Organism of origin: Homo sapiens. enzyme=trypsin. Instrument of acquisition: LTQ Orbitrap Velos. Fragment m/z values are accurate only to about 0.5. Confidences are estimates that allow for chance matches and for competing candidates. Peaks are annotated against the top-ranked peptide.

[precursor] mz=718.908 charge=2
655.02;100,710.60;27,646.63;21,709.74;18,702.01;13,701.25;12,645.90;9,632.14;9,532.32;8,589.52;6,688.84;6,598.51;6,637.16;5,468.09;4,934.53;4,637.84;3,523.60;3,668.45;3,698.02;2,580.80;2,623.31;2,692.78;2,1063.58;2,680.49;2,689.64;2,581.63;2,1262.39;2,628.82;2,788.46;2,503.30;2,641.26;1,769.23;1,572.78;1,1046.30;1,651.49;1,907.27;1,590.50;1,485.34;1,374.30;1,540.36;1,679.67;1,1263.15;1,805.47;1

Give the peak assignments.
503.30 y4, 668.45 b5, 934.53 b7, 1063.58 b8, 532.32 b8++, 589.52 b9++, 645.90 b10++, 632.14 y5 or y10-H2O++, 709.74 prec-H2O++

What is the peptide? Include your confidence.
RRLNKHEENLK (almost certain, 99%)

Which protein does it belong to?
Large ribosomal subunit protein uL29 (RPL35, P42766), residues 93 to 103.

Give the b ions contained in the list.
b5, b7, b8, b9 and b10.

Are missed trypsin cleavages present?
n = 3; after R1, R2 and K5.

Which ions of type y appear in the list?
y4.